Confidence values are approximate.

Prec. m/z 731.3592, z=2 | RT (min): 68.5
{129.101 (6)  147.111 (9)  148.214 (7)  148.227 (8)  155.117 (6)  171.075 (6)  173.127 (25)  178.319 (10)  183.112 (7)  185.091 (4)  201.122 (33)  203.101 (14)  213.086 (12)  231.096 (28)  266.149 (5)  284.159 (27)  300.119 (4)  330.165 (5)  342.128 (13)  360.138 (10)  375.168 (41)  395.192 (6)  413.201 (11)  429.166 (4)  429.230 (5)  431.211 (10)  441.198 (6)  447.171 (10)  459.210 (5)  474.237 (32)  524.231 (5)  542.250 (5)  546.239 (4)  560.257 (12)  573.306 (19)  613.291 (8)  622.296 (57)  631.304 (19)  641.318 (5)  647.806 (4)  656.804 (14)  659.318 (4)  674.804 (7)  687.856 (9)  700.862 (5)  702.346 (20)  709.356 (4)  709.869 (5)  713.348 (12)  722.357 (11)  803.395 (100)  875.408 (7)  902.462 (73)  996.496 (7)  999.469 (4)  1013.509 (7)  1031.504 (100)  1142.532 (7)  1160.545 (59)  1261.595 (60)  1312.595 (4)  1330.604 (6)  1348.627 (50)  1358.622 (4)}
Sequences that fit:
1. LSTEEVTEVVC(nem)K	very high, 99%
Error: -2.1 ppm; Cleavages seen: 11 of 11; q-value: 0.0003; Precursor neutral mass: 1460.704 Da
Identified fragments: {"y6": 803.395, "y8": 1031.504, "y7": 902.462, "y10": 1261.595, "y9": 1160.545, "y10-H2O(2+)": 622.296, "y11": 1348.627, "y2": 375.168, "b2": 201.122, "y3": 474.237, "int. TE": 231.096, "b3-H2O": 284.159, "a2": 173.127, "y5": 702.346, "y4": 573.306, "y10(2+)": 631.304, "int. TE-CO": 203.101, "int. TEE-H2O": 342.128, "b5": 560.257, "int. TE-H2O": 213.086, "p-H2O(2+)": 722.357, "b4-H2O": 413.201, "int. TEE": 360.138, "b4": 431.211, "int. STEE": 447.171, "y1": 147.111, "y9-H2O": 1142.532, "b2-H2O": 183.112, "y11-H2O": 1330.604, "y1-H2O": 129.101, "int. TEEV": 459.210, "b6-H2O": 641.318, "int. EVT": 330.165, "int. VTEV": 429.230, "b6": 659.318}

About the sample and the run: Species listed for the study: Yarrowia lipolytica and Rhodotorula toruloides. Digestion protease: trypsin. Fragmentation by HCD.